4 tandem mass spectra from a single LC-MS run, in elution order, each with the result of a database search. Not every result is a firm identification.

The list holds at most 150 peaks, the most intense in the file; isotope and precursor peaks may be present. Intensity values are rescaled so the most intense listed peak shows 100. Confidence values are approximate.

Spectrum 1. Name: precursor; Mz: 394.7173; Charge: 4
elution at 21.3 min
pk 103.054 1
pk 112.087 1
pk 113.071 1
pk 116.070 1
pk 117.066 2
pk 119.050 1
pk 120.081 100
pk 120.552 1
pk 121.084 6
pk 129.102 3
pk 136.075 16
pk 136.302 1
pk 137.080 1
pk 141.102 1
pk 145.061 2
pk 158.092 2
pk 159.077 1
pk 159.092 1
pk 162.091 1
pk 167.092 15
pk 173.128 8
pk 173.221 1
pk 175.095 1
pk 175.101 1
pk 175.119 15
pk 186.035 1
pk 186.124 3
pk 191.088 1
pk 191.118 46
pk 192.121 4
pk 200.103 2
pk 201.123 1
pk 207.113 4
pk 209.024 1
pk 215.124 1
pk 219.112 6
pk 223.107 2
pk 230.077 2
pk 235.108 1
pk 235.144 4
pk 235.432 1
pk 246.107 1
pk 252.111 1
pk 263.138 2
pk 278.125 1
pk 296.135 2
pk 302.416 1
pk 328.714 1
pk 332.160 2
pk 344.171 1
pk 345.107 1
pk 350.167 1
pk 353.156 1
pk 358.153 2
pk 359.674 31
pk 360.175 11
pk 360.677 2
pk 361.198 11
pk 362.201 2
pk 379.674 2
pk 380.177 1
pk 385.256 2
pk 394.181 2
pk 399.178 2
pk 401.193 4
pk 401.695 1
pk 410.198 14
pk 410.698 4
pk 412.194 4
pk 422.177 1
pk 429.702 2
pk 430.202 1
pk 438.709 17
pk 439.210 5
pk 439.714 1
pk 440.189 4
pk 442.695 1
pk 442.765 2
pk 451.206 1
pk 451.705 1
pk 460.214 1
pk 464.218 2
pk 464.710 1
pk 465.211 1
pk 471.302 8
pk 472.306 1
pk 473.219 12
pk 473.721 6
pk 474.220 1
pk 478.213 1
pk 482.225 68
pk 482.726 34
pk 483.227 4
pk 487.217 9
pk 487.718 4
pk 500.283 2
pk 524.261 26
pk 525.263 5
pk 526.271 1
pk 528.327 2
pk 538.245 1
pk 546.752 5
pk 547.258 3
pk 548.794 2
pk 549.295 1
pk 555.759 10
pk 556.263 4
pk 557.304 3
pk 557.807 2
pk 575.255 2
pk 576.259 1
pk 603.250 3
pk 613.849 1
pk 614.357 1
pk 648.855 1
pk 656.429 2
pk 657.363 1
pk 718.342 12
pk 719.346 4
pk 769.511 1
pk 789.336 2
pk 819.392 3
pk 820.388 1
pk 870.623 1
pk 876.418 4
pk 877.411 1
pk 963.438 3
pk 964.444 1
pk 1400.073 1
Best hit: VYSLNDDLK(cam)PAKR
Confidence: very weak, 30%
Alternatives: VYSLNDDLKPAK(cam)R [very weak, 5%]; other [moderate, 65%]
Too few site-determining ions to place the modification firmly.
Measured neutral mass: 1574.840 Da
Fragment annotation for the first candidate: immonium R-NH3 112.087 | immonium Y 136.075 | immonium Y 13C 137.080 | y1-NH3 158.092 | y1 175.119 | a2 235.144 | b2 263.138 | y5²⁺ 328.714 | b3-H2O 332.160 | b3 350.167 | y6²⁺ 385.256 | y7²⁺ 442.765 | y4 471.302 | y4 13C 472.306 | y8²⁺ 500.283 | y9-NH3²⁺ 548.794 | y9-NH3²⁺ 13C 549.295 | y9²⁺ 557.304 | y9²⁺ 13C 557.807 | y10²⁺ 613.849 | y11-NH3²⁺ 648.855 | y5 656.429 | y11²⁺ 657.363 | y6 769.511 | b7-H2O 789.336

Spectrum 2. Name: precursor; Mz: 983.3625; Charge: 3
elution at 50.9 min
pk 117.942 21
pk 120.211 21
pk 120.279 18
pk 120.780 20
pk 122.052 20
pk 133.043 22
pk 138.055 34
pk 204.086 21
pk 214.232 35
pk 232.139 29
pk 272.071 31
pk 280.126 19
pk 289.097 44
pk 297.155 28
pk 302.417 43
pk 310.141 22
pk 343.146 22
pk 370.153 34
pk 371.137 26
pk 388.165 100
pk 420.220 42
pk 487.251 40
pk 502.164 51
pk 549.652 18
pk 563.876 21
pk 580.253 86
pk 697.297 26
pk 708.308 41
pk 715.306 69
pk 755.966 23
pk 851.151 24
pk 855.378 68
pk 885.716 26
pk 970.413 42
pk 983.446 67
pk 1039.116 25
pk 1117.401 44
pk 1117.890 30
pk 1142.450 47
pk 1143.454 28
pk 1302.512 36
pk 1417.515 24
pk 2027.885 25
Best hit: QC(cam)VPTEPC(cam)EDAEDDC(cam)GN(deam)DFQC(cam)STGR
Confidence: strong, 90%
PTMs: carbamidomethylation on C2, carbamidomethylation on C8, carbamidomethylation on C15, deamidation on N17 and carbamidomethylation on C21; Elemental formula: C113H170N34O51S4; Explained intensity: 57%; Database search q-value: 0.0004; Protein match: Complement component C9 (C9, P02748); Position in protein: 87-111; Measured neutral mass: 2947.066 Da
Fragment annotation: immonium C(cam) 133.043 | y2 232.139 | b2-NH3 272.071 | b2 289.097 | b3-H2O 370.153 | b3-NH3 371.137 | b3 388.165 | y4 420.220 | PC(cam)ED internal 502.164 | y5 580.253 | b6-H2O 697.297 | y6 708.308 | b6 715.306 | y7 855.378 | y8 970.413 | y19²⁺ 1117.401 | y10 1142.450 | y10 13C 1143.454 | y12 1417.515

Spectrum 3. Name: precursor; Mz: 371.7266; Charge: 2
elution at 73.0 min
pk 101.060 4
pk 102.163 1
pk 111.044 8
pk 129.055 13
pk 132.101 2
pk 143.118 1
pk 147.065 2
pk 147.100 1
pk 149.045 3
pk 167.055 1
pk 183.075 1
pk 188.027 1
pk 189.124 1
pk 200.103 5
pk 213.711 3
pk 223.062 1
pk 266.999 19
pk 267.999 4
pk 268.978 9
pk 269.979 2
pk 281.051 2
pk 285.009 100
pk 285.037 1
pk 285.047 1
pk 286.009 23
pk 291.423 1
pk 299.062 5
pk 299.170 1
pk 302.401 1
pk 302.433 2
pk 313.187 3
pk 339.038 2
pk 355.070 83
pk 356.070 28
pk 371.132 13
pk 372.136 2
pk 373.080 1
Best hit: AQLLQGL
Confidence: weak, 50%
Alternatives: other [weak, 50%]
Measured neutral mass: 741.439 Da
Fragment annotation: y1 132.101 | b2-NH3 183.075 | y2 189.124 | b2 200.103 | y3-H2O 299.170 | b3 313.187

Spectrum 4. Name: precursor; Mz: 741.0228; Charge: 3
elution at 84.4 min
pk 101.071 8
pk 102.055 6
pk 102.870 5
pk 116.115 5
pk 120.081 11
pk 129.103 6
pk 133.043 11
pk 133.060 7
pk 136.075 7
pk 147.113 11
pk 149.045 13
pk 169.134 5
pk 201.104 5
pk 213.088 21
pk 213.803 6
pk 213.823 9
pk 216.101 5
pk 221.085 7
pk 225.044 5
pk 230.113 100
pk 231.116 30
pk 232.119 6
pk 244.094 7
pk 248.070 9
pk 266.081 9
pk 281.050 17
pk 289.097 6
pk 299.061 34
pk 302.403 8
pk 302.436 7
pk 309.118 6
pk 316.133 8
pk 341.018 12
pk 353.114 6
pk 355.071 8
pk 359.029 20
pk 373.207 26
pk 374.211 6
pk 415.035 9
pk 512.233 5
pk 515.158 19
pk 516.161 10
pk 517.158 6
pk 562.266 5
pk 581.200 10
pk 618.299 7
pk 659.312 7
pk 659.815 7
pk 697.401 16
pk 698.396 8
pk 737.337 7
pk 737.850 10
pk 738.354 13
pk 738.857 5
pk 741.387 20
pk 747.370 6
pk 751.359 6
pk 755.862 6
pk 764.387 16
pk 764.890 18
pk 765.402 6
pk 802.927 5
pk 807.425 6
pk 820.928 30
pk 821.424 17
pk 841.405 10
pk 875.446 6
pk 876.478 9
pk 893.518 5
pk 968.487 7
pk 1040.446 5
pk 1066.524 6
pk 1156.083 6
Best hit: DHSHGPPLPQGPPPLLPMSC(cam)S
Confidence: strong, 90%
PTMs: carbamidomethylation on C20; Elemental formula: C97H149N27O29S2; Explained intensity: 23%; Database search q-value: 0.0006; Protein match: Histidine-rich glycoprotein (HRG, P04196); Position in protein: 305-325; Measured neutral mass: 2220.047 Da
Fragment annotation: immonium Q 101.071 | immonium C(cam) 133.043 | y2-H2O 248.070 | y2 266.081 | b6²⁺ 316.133 | y3 353.114 | b11²⁺ 562.266 | y5 581.200 | b13²⁺ 659.312 | b13²⁺ 13C 659.815 | b15-NH3²⁺ 755.862 | b15²⁺ 764.387 | b15²⁺ 13C 764.890 | b16²⁺ 820.928 | b16²⁺ 13C 821.424 | b8 841.405 | b10 1066.524

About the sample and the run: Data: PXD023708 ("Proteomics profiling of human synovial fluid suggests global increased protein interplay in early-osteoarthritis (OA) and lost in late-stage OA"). This sample is of Homo sapiens origin. Experimental condition: material: synovial fluid; clinical group: knee osteoarthritis. Digestion: trypsin. Tandem mass spectra were obtained on Q Exactive HF-X by means of HCD fragmentation.